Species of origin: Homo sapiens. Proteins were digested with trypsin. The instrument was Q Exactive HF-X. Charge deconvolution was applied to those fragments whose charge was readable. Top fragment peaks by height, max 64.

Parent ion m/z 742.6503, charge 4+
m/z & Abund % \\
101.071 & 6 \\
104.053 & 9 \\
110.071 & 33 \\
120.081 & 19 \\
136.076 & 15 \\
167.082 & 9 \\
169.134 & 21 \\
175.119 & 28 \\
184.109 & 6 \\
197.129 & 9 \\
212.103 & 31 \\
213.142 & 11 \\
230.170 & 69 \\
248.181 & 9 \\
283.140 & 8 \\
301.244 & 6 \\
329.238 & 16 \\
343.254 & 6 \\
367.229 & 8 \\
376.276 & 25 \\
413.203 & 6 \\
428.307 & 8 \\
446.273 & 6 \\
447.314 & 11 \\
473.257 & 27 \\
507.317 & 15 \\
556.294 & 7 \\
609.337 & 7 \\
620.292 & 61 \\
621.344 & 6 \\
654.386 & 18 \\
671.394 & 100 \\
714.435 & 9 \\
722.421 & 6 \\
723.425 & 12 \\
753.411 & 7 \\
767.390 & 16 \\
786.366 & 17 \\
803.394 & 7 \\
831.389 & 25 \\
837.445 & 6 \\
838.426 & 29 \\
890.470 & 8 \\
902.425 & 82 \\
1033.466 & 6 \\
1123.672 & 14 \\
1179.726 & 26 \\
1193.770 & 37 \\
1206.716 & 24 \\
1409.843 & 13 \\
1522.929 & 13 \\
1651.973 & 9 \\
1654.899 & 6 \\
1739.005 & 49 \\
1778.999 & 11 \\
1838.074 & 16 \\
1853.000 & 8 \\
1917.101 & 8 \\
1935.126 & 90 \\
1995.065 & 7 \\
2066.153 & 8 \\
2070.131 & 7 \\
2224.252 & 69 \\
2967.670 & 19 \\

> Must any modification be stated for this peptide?
Yes. To report: a TMT 6/10/11-plex tag on the N-terminus, oxidation on M3 and a TMT 6/10/11-plex tag on K15.

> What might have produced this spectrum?
(tmt)-QDM(ox)PNAMPVSELTDK(tmt)LGLQHLR
Confidence: 0.99

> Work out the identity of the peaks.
{"y15": 1935.126, "b6": 902.425, "tag ion": 230.170, "b3": 620.292, "y13": 1739.005, "y8": 1193.770, "Imm-H": 110.071, "internal PN": 212.103, "b6-CH4SO": 838.426, "y1": 175.119, "b2": 473.257, "b5": 831.389, "internal PV-CO": 169.134, "b5-CH4SO": 767.390, "y14": 1838.074, "y10": 1409.843, "y11": 1522.929, "y6": 723.425, "Imm-M": 104.053, "y12": 1651.973, "internal PV": 197.129, "y16": 2066.153, "internal PNA": 283.140, "y15-H2O": 1917.101, "b3-CH4SO": 556.294, "a5": 803.394, "Imm-Q": 101.071, "b7": 1033.466, "internal PVSE": 413.203, "internal PN-CO": 184.109}

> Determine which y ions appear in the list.
y1, y6, y8, y10, y11, y12, y13, y14, y15 and y16.

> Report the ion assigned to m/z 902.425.
The peak at m/z 902.425 is b6: the first 6 residues (QDMPNA), charge 1+.

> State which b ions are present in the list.
b2, b3, b5, b6 and b7.

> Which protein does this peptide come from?
ADP-ribosylation factor 5 (ARF5, P84085), residues 128 to 149.